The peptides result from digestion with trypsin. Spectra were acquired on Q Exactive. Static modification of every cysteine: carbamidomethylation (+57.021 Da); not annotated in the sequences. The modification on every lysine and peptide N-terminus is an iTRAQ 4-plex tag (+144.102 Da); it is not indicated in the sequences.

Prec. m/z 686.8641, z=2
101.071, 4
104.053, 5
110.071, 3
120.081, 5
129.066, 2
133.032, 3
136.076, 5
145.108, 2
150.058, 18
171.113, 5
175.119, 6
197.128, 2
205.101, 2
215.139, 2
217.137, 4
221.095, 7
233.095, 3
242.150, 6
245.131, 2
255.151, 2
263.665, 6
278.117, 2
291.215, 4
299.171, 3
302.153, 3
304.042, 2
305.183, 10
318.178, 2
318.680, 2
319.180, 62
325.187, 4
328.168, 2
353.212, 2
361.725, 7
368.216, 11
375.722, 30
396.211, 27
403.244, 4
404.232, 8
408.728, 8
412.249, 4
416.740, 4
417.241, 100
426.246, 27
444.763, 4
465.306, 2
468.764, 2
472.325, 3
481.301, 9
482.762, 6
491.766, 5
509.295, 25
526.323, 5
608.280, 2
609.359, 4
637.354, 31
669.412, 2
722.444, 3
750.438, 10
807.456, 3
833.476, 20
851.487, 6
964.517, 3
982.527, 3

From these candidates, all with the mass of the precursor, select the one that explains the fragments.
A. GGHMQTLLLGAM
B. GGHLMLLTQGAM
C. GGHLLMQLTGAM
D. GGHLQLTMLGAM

D = GGHLQLTMLGAM.

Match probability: 99%
Ions assigned: 417.24 is b7-H2O(2+), 637.35 is b5, 375.72 is b6(2+), 426.25 is b7(2+), 396.21 is b3, 509.30 is b4, 833.48 is b7-H2O, 150.06 is y1, 368.22 is a3, 750.44 is b6, 481.30 is a4, 221.10 is y2, 242.15 is internal-LQ, 482.76 is b8-H2O(2+), 851.49 is b7, 491.77 is b8(2+), 104.05 is imm(M), 171.11 is internal-LG, 217.14 is internal-ML-CO, 609.36 is a5, 101.07 is imm(Q), 302.15 is internal-MLG, 964.52 is b8-H2O, 110.07 is imm(H), 982.53 is b8, 233.10 is internal-TM, 722.44 is a6, 197.13 is internal-LT-H2O, 245.13 is internal-ML, 278.12 is y3, 205.10 is internal-TM-CO, 145.11 is cleaved tag, 129.07 is internal-GA, 215.14 is internal-LT